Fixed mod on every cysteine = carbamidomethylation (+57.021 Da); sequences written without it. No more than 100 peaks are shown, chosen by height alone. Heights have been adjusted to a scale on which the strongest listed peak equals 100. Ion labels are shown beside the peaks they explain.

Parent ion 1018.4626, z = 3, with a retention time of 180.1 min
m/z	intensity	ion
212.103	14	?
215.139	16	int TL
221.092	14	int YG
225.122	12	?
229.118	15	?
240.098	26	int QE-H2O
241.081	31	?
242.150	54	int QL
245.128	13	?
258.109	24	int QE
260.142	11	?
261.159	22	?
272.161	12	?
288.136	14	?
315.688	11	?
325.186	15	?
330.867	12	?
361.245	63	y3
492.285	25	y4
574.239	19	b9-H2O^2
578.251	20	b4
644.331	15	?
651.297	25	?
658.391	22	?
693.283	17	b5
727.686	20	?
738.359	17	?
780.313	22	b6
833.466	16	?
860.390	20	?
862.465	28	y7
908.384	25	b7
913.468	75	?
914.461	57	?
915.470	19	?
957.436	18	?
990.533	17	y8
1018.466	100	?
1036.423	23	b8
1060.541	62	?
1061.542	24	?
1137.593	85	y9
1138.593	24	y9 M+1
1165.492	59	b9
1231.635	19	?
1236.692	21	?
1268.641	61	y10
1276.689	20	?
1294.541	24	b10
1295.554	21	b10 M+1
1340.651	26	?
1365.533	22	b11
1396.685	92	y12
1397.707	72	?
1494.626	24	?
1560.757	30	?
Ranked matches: {"ERYEDSQQEEAQYGAMFQEQLMTLK picked at isotope +1": "90%"}
Mods: none | Calculated mass: 3051.3590 Da | Backbone bonds with an ion: 15 of 24 | Protein: Nuclear mitotic apparatus protein 1 (NUMA1, Q14980) | Protein's organism: Homo sapiens

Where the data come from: Species: Homo sapiens. Digestion protease: trypsin. Fragmentation by HCD.